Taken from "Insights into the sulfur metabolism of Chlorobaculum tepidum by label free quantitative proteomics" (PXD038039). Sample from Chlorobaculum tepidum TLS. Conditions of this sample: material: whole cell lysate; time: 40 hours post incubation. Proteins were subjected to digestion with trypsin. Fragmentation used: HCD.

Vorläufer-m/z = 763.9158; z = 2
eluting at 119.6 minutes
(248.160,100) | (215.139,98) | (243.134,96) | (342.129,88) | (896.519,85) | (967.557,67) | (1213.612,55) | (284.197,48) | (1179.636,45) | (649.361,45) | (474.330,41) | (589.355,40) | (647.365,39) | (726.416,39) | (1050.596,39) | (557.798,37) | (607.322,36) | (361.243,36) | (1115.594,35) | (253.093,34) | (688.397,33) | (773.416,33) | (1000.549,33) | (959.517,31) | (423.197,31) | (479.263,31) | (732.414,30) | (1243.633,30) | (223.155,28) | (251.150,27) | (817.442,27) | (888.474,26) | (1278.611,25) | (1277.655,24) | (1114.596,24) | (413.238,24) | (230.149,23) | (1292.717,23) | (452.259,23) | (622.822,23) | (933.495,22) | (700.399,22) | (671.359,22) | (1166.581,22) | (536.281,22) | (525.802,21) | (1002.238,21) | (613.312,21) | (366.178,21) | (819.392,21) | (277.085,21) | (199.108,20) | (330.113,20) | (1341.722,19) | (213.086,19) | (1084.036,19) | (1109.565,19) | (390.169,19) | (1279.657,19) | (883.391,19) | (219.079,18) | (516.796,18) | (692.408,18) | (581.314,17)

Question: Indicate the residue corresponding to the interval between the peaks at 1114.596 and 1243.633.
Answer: Between the peaks lies a gap of 129.037, matching glutamate (E), for which the residue mass is 129.043.

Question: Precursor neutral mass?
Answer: It comes to 1525.817 Da, via (m/z − 1.00728) × 2.

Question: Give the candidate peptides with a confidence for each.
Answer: AVLEM(+15.99)AGIHDILTK
Assignment confidence: 0.99

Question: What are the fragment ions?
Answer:
* 230.15 = y2-H2O
* 248.16 = y2
* 284.20 = b3
* 361.24 = y3
* 366.18 = internal IHD
* 390.17 = internal LEM(+15.99)
* 413.24 = b4
* 423.20 = internal GIHD
* 474.33 = y4
* 479.26 = internal IHDI
* 525.80 = y10-CH4SO²⁺
* 557.80 = y10²⁺
* 589.36 = y5
* 726.42 = y6
* 896.52 = y8
* 967.56 = y9
* 1050.60 = y10-CH4SO
* 1114.60 = y10
* 1166.58 = b11
* 1179.64 = y11-CH4SO
* 1243.63 = y11
* 1279.66 = b12
* 1292.72 = y12-CH4SO

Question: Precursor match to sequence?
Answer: Computed m/z 763.9160, giving -0.2 ppm error.